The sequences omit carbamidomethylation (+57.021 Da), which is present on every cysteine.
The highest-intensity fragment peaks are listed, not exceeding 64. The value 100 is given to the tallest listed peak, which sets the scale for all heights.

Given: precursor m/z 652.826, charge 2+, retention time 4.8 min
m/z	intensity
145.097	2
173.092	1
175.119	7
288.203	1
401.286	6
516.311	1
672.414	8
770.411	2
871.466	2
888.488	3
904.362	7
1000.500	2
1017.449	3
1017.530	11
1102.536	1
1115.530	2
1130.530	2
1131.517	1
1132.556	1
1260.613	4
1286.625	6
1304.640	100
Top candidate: ATDETDRDIIR (firm, 99%)
Formula: C52H89N17O22
Monoisotopic mass: 1303.6368 Da
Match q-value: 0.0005
Order not shown by the fragments: A1-T2, T5-D6
Fragment ions:
m/z 145.097: a2
m/z 173.092: b2
m/z 175.119: y1
m/z 288.203: y2
m/z 401.286: y3
m/z 516.311: y4
m/z 672.414: y5
m/z 770.411: y6-NH3
m/z 871.466: y7-NH3
m/z 888.488: y7
m/z 904.362: b8
m/z 1000.500: y8-NH3
m/z 1017.449: b9
m/z 1017.530: y8
m/z 1102.536: a10
m/z 1115.530: y9-NH3
m/z 1130.530: b10
m/z 1132.556: y9
m/z 1304.640: precursor

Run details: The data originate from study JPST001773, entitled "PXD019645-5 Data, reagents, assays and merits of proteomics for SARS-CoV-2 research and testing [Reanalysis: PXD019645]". Protease for the digest: trypsin. The spectra were recorded on Orbitrap Fusion Lumos.